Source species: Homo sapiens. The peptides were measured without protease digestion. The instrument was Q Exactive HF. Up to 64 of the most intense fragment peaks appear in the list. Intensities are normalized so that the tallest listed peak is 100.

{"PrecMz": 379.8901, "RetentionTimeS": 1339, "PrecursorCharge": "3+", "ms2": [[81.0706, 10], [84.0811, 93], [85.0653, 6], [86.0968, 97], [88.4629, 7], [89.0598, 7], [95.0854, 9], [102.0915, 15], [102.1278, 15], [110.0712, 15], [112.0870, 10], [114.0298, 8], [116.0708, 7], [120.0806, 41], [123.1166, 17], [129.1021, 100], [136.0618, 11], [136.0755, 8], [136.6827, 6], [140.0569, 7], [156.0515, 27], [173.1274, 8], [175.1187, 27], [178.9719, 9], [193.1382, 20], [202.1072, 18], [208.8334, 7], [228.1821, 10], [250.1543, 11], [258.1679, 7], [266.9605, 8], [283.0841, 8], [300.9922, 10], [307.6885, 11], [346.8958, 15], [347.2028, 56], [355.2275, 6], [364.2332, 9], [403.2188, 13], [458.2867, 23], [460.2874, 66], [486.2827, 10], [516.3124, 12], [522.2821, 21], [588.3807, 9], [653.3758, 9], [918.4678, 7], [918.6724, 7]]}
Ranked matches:
1) RVM[+15.9949]FKITAR (99%)
Molecular formula: C50H88N16O12S; Theoretical neutral mass: 1136.6488 Da; Error: -0.3 ppm; Intensity explained: 47%; From protein: Sodium/potassium-transporting ATPase subunit beta-3 (ATP1B3, P54709); Protein positions: 270-278; Neutral mass: 1136.648 Da; Stretches of unproven order: R1-M3, T7-A8
Ions assigned: imm(K-NH3) 84.0811, imm(L/I) 86.0968, imm(R-NH3) 112.0870, b2-NH3++ 120.0806, y1 175.1187, b3++ 202.1072, a2 228.1821, y3 347.2028, y4 460.2874, b4-CH4SO 486.2827, y5 588.3807